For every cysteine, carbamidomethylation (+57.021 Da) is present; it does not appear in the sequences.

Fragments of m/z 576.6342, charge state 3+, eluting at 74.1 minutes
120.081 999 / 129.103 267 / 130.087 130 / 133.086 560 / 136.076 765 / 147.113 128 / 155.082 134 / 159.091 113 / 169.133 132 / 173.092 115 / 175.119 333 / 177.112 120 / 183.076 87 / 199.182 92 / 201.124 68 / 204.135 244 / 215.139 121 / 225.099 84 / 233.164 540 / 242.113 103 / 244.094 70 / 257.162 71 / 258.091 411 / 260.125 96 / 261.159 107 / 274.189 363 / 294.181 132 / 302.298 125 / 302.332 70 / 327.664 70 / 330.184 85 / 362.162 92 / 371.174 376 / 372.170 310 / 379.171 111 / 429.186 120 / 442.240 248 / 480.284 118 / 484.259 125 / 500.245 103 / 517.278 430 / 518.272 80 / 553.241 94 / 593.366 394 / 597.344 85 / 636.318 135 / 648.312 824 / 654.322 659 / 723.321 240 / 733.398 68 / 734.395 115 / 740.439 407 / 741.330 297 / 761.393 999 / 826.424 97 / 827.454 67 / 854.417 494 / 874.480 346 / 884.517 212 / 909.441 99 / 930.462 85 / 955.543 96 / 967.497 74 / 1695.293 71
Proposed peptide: SHFGPGTGLILMNEVR
Confidence: 99%
PTMs: none | Chemical formula: C76H122N22O22S | Calculated mass: 1726.8825 Da | Bonds covered: 10 of 15 | From protein: Scavenger receptor cysteine-rich domain-containing protein DMBT1 (Cdcp3, A0A1L1SUH6) | Organism: Mus musculus | Precursor neutral mass: 1726.881 Da | Residues whose order the peaks leave open: S1-H2, P5-G8, N13-E14
Fragment assignments:
120.081: Imm-F
155.082: internal GP
175.119: y1
225.099: b2
244.094: internal NE
257.162: y2-NH3
274.189: y2
362.162: b8-H2O++
371.174: b8++
372.170: b3
429.186: b4
484.259: b10++
500.245: y4-NH3
517.278: y4
648.312: y5
654.322: b13-H2O++
723.321: b8-H2O
741.330: b8
761.393: y6
826.424: a9
854.417: b9
874.480: y7
967.497: b10

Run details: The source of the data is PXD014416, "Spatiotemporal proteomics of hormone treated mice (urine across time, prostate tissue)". This sample is of Mus musculus origin. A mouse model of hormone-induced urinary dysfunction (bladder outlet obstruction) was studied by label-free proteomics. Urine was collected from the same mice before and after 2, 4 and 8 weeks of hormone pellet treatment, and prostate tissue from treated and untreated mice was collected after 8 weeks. Experimental condition: material: prostate; treatment: untreated; time: 8 weeks. Cleavage enzyme: trypsin. Spectra were acquired by HCD fragmentation; the instrument was Q Exactive.